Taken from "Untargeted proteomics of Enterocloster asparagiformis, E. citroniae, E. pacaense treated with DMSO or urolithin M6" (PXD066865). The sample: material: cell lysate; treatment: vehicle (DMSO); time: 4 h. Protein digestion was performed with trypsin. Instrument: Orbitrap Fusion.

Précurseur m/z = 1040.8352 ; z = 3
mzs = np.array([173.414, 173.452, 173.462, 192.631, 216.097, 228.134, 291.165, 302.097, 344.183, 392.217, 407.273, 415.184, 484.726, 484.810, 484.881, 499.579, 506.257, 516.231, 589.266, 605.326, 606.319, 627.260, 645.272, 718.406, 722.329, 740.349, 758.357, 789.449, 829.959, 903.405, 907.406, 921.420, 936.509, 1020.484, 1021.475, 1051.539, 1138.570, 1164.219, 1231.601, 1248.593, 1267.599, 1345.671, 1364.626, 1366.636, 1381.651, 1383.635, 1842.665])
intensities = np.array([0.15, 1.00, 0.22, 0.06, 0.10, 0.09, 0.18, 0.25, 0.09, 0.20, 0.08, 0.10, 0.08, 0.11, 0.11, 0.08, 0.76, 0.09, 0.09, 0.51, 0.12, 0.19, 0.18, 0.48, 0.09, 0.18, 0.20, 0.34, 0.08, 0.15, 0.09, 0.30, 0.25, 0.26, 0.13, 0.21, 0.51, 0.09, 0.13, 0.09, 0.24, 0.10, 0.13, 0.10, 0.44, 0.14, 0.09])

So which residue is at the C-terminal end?
K, lysine.

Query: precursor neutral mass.
Taking the proton mass 1.00728 off the m/z and then multiplying by 3 gives 3119.484 Da.

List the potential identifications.
* ADDLTELYVIDYTNLNESDFALVNTSGK: 99%

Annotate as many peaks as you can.
mz,ion
216.10,int TN
228.13,int NL
291.17,y3
302.10,b3
344.18,int LTE
392.22,y4
415.18,b4
506.26,y5
516.23,b5
605.33,y6
627.26,b6-H2O
645.27,b6
718.41,y7
740.35,b7-H2O
758.36,b7
789.45,y8
903.41,b8-H2O
921.42,b8
936.51,y9
1020.48,b9
1051.54,y10
1138.57,y11
1248.59,b11
1267.60,y12
1364.63,y13-NH3
1381.65,y13

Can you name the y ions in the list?
y3, y4, y5, y6, y7, y8, y9, y10, y11, y12 and y13.

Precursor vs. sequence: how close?
The error is +0.5 ppm relative to the theoretical m/z of 1040.8347.

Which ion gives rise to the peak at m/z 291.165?
m/z 291.165 is labelled y3, which refers to the last 3 residues (SGK), charge 1+.

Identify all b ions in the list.
b3, b4, b5, b6, b7, b8, b9 and b11.